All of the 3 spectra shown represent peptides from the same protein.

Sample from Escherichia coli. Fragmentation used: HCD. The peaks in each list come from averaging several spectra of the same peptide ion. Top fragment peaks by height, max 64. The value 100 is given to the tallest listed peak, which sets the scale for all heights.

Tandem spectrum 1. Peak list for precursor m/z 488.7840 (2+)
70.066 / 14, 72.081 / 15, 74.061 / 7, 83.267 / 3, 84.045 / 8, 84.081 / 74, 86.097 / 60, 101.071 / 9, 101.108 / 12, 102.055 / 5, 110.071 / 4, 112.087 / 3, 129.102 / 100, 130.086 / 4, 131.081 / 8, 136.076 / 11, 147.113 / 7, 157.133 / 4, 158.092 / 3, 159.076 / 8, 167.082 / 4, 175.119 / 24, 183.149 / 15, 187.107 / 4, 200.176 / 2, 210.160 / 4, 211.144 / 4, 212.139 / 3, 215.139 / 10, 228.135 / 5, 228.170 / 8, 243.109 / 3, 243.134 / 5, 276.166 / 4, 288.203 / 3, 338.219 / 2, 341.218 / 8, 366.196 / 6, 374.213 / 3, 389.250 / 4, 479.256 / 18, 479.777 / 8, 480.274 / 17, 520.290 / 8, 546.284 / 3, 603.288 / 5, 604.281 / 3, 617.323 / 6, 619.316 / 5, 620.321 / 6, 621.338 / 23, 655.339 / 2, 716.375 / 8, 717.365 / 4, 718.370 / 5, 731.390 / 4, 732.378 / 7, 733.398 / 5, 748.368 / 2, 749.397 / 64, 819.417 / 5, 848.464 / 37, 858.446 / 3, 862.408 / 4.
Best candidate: KVQTMITR
How sure: 99%
Peak assignments:
72.081 → imm V
74.061 → imm T
84.045 → imm Q-NH3
84.081 → imm K-NH3
86.097 → imm L/I
101.071 → imm Q
101.108 → a1
112.087 → imm R-NH3
158.092 → y1-NH3
175.119 → y1
200.176 → a2
210.160 → b2-H2O
211.144 → b2-NH3
215.139 → internal-IT
228.135 → internal-VQ
228.170 → b2
276.166 → y2
338.219 → b3-H2O
366.196 → y6-H2O²⁺
389.250 → y3
479.777 → precursor-H2O²⁺
480.274 → precursor-NH3²⁺
520.290 → y4
621.338 → y5
731.390 → y6-H2O
749.397 → y6
848.464 → y7

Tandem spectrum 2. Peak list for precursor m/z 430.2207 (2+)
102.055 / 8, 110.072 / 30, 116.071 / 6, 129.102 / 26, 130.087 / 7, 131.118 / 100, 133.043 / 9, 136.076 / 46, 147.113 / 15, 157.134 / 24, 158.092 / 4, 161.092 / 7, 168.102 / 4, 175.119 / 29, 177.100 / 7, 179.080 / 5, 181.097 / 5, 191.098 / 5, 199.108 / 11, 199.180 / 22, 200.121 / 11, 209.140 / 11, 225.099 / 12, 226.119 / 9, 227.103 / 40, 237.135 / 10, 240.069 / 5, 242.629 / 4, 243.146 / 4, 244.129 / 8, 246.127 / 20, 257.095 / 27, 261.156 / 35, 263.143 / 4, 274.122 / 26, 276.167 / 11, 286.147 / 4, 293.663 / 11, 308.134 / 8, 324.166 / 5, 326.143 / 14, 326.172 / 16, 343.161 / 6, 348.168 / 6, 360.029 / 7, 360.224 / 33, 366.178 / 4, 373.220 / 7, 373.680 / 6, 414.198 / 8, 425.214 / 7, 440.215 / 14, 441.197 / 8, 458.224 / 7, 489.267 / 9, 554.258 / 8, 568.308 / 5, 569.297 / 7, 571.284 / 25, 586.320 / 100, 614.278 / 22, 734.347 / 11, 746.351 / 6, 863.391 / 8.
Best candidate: LC[Carbamidomethyl]PEVNK
How sure: 99%
Peak assignments:
102.055 → imm E
129.102 → y1-H2O
130.087 → y1-NH3
133.043 → imm C(cam)
147.113 → y1
243.146 → y2-H2O
244.129 → y2-NH3
246.127 → a2
261.156 → y2
274.122 → b2
293.663 → y5²⁺
326.172 → internal-PEV
343.161 → internal-EVN
360.224 → y3
373.680 → y6²⁺
440.215 → internal-PEVN
489.267 → y4
568.308 → y5-H2O
569.297 → y5-NH3
586.320 → y5
746.351 → y6

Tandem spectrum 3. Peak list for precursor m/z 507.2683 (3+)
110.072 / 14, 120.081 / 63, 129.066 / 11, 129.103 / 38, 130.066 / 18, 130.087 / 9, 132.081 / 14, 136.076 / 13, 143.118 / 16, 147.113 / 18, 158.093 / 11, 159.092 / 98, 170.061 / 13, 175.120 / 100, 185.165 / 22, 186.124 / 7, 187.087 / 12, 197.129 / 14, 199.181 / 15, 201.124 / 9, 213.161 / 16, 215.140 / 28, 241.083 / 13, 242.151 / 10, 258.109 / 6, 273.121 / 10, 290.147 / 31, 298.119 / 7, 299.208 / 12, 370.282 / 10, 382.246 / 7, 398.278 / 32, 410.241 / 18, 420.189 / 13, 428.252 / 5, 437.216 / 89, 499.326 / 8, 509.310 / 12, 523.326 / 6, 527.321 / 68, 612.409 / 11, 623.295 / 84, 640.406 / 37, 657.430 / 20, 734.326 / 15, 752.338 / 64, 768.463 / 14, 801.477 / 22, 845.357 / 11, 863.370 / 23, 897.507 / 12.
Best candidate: KGLVELQEWFDR
How sure: 99%
Peak assignments:
120.081 → imm F
158.093 → y1-NH3
159.092 → imm W
175.120 → y1
185.165 → internal-LV-CO
186.124 → b2
213.161 → internal-LV
242.151 → internal-LQ
258.109 → internal-QE
273.121 → y2-NH3
290.147 → y2
299.208 → b3
370.282 → a4
398.278 → b4
420.189 → y3-NH3
437.216 → y3
499.326 → a5
509.310 → b5-H2O
527.321 → b5
612.409 → a6
623.295 → y4
640.406 → b6
734.326 → y5-H2O
752.338 → y5
768.463 → b7
863.370 → y6-NH3
897.507 → b8

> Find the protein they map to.
Type I restriction enzyme EcoKI endonuclease subunit (hsdR, P08956).

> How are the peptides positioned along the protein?
KVQTMITR (773-780), LCPEVNK (830-836), KGLVELQEWFDR (1038-1049).

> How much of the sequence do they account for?
2% coverage, from 27 of 1170 residues.